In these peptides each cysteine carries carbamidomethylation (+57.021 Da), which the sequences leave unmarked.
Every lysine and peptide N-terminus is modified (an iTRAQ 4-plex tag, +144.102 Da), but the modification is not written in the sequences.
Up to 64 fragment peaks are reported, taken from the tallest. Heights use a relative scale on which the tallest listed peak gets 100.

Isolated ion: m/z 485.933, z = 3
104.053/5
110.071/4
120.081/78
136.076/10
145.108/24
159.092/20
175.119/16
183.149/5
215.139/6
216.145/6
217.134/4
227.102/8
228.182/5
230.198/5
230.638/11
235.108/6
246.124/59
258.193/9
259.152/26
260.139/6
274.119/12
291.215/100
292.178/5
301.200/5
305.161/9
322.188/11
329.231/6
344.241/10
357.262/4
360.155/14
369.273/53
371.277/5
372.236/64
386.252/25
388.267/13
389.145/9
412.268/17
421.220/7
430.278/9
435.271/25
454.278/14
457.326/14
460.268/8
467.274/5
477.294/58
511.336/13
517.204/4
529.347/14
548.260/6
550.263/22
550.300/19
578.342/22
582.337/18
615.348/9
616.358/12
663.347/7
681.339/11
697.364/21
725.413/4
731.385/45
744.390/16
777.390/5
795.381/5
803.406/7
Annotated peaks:
  291.215 y1 +K
  477.294 y2 +W
  578.342 y3 +T
  725.413 y4 +F
  259.152 b1 +N
  372.236 b2 +L
  616.358 b4 +PF
  731.385 b5 +D
  460.268 y2-NH3
  230.638 y2-NH3²⁺
  344.241 a2
  360.155 int. PFD
  120.081 Imm-F
  159.092 Imm-W
  145.108 whole tag
Top hit: NLPFDFTWK (high)
Matched intensity: 46%
Bonds covered: 7 of 8
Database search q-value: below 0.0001
Protein: Heterogeneous nuclear ribonucleoprotein M (Hnrnpm, Q9D0E1)
Stretches of unproven order: P3-F4

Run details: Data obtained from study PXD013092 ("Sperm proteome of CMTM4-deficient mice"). The sample originates from Mus musculus. Conditions of this sample: material: sperm; itraq mix: Cmtm4 knockout and wild type. The proteins were cleaved with trypsin. Acquisition was done on Q Exactive.